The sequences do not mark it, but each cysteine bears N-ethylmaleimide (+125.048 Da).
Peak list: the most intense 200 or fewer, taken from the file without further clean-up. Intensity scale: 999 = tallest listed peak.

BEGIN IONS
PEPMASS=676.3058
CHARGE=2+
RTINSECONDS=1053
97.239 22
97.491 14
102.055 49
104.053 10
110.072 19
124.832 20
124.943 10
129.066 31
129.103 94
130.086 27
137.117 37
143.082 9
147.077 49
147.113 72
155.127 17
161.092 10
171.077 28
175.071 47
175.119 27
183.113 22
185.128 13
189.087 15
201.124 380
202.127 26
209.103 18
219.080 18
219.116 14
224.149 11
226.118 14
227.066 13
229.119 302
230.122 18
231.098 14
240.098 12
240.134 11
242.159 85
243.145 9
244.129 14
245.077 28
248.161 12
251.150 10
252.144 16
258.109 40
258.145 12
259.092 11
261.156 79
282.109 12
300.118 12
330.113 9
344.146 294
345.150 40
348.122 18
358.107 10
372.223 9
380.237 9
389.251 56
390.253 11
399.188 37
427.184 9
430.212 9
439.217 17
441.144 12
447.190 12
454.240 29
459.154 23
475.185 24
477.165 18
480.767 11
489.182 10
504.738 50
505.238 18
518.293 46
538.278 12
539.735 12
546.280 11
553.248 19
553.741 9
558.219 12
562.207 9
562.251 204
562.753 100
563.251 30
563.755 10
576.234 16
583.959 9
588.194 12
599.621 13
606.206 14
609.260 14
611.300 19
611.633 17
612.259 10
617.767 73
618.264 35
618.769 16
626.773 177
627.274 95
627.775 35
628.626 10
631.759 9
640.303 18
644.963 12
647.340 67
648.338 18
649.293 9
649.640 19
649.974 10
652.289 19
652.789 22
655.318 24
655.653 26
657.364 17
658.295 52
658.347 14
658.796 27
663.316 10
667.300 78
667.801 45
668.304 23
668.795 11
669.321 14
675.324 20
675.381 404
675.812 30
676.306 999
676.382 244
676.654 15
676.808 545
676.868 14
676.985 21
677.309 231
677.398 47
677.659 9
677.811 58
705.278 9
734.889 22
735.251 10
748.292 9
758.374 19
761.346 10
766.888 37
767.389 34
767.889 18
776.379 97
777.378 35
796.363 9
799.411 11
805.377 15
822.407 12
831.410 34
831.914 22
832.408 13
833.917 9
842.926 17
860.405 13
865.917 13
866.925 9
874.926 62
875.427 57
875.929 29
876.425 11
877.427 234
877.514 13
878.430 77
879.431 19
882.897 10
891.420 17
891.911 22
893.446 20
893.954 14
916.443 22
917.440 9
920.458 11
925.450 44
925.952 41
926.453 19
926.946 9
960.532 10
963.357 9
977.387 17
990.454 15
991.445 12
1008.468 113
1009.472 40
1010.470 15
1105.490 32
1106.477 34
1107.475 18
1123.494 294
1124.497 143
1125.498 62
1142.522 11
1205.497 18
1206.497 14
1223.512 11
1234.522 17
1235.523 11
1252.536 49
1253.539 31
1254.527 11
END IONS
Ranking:
1. VEDMTEEQ[Deamidated]KNK (confidence 99%)
PTMs: deamidation on Q8 | Chemical formula: C54H90N14O24S | Mass error: -0.2 ppm | Matched intensity: 68% | Backbone bonds with an ion: 10 of 10 | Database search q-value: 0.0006 | Protein match: Stress-induced-phosphoprotein 1 (Stip1, Q9VPN5) | Protein's organism: Drosophila melanogaster | Measured neutral mass: 1350.597 Da | Order not fixed by the main ion series: none
Peaks accounted for: 676.306 prec^2 | 676.808 prec^2+i | 201.124 a2 | 229.119 b2 | 344.146 b3 | 1123.494 y9 | 877.427 y7 | 677.309 prec^2+2i | 562.251 y9^2 | 626.773 y10^2 | 1124.497 y9+i | 1008.468 y8 | 562.753 y9^2+i | 776.379 y6 | 627.274 y10^2+i | 129.103 y1-H2O | 261.156 y2 | 667.300 prec-H2O^2 | 878.430 y7+i | 617.767 y10-H2O^2 | 147.113 y1 | 647.340 y5 | 1125.498 y9+2i | 677.811 prec^2+3i | 389.251 y3 | 504.738 y8^2 | 102.055 immonium E | 1252.536 y10 | 518.293 y4 | 667.801 prec-H2O^2+i | 345.150 b3+i | 1009.472 y8+i | 618.264 y10-H2O^2+i | 627.775 y10^2+2i | 777.378 y6+i | 1106.477 y9-NH3 | 1105.490 y9-H2O | 1253.539 y10+i | 563.251 y9^2+2i | 245.077 ED internal | 130.086 y1-NH3 | 202.127 a2+i | 475.185 b4 | 668.304 prec-H2O^2+2i | 758.374 y6-H2O | 879.431 y7+2i | 553.248 y9-H2O^2 | 477.165 EDMT internal | 230.122 b2+i | 1107.475 y9-NH3+i | 505.238 y8^2+i | 648.338 y5+i | 348.122 DMT internal | 1205.497 b10 | 1234.522 y10-H2O | 439.217 y7^2 | 618.769 y10-H2O^2+2i | 576.234 b5 | 990.454 y8-H2O | 1010.470 y8+2i | 1206.497 b10+i | 231.098 TE internal | 244.129 y2-NH3 | 227.066 ED-H2O internal | 860.405 y7-NH3 | 447.190 a4 | 558.219 b5-H2O | 258.145 Q[Deamidated]K internal | 390.253 y3+i | 1235.523 y10-H2O+i | 259.092 EE internal | 104.053 immonium M | 489.182 TEEQ[Deamidated] internal | 563.755 y9^2+3i | 705.278 b6 | 963.357 b8 | 430.212 y7-H2O^2 | 553.741 y9-NH3^2 | 330.113 DMT-H2O internal | 243.145 y2-H2O | 372.223 y3-NH3

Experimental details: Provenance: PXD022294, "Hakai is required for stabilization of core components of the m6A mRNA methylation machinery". The sample was obtained from Drosophila melanogaster. Sample details: strain: S2R+; material: cells; silac mix: Hakai knockdown (heavy) vs lacZ control knockdown (light), forward. The enzyme used for digestion was trypsin. Instrument = Q Exactive Plus; fragmentation = HCD.